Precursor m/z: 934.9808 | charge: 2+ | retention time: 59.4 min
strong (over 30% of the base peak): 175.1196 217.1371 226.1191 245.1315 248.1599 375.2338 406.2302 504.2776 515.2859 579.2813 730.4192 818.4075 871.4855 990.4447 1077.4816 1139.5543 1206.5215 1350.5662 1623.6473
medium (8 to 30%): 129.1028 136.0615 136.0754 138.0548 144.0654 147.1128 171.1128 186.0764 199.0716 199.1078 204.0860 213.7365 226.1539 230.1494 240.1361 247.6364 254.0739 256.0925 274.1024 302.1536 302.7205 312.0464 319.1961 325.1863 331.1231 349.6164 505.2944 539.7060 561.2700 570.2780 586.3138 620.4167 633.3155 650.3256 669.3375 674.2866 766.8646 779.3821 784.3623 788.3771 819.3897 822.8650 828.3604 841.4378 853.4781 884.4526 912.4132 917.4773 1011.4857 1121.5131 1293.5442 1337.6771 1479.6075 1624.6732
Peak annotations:
ion	m/z
y1+	147.1128
y2+	248.1599
y3+	319.1961
y4+	406.2302
y5+	505.2944
y7+	730.4192
y12+	1337.6771
y14++	779.3821
y16++	884.4526
b2+	199.1078
b6+	669.3375
b7+	784.3623
b8+	912.4132
b9+	1011.4857
b10+	1139.5543
b10++	570.2780
y1-H2O+	129.1028
y2-H2O+	230.1494
y8-NH3+	841.4378
b10-H2O++	561.2700
b14-H2O++	766.8646
a2+	171.1128
internal VQP	325.1863
imm. Y	136.0754
Hits:
* TPIGYHDQVQPQVSATK (secure)
PTMs: none
Formula: C82H129N23O27
Monoisotopic mass: 1867.9428 Da
Precursor error: +2.3 ppm
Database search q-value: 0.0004
Source protein: EGF-like domain-containing protein (C09F9.2, O62055)
Position in protein: 913-929
Organism: Caenorhabditis elegans
Measured neutral mass: 1867.947 Da
Order not fixed by the main ion series: G4-Y5, P11-Q12

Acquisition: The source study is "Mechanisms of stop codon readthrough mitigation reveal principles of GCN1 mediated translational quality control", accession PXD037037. The study covers Caenorhabditis elegans and Homo sapiens. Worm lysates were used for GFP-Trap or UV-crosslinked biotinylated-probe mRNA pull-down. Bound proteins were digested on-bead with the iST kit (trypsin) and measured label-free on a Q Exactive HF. Proteins were subjected to digestion with trypsin. The peptide ions were fragmented by HCD; the mass spectrometer was Q Exactive HF.